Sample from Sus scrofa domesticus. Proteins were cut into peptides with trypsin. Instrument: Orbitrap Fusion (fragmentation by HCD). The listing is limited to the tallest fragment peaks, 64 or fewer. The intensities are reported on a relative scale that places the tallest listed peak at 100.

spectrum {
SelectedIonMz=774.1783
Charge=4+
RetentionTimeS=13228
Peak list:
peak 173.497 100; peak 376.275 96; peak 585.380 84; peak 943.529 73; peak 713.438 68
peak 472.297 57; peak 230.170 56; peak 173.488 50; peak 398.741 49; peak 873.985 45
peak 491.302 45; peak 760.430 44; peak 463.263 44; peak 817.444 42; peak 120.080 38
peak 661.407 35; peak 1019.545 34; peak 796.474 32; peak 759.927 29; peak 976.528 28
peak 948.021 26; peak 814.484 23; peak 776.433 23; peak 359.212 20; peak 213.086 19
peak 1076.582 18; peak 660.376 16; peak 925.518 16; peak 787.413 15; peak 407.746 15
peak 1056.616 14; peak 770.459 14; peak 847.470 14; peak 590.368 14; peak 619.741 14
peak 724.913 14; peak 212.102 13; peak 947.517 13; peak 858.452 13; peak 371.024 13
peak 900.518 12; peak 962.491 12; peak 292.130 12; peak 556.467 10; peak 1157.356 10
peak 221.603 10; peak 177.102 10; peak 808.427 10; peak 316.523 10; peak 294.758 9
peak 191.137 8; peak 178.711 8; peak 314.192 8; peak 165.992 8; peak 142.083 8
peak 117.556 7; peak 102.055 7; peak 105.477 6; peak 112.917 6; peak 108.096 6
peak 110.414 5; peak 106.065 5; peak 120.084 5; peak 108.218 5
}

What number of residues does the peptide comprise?
22 residues long.

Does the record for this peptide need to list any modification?
Yes, it has a TMT 6/10/11-plex tag on the N-terminus, a TMT 6/10/11-plex tag on K15 and a TMT 6/10/11-plex tag on K22.

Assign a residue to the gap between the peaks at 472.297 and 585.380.
The interval measures 113.083 and matches leucine or isoleucine (L/I), residue mass 113.084.

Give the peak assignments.
102.06 Imm-E | 120.08 Imm-F | 230.17 cleaved tag | 292.13 internal SGF | 359.21 b1 | 376.28 y1 | 472.30 b2 | 491.30 y2 | 585.38 b3 | 590.37 y3 | 660.38 y8 2+ | 661.41 y4 | 713.44 b4 | 759.93 y10 2+ | 760.43 y10 2+ M+1 | 776.43 y5 | 796.47 b5-H2O | 814.48 b5 | 817.44 y11 2+ | 847.47 y6 | 873.99 y12 2+ | 925.52 b6-H2O | 943.53 b6 | 947.52 y13 2+ | 948.02 y13 2+ M+1 | 962.49 y7 | 1019.55 y15 2+ | 1056.62 b7

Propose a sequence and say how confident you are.
[TMT6plex]-ELLQTELSGFLDAQK[TMT6plex]DADAVDK[TMT6plex]
Chance of being right: 0.99
Lower-ranked matches: n/a

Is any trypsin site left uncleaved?
1 in total, after K15.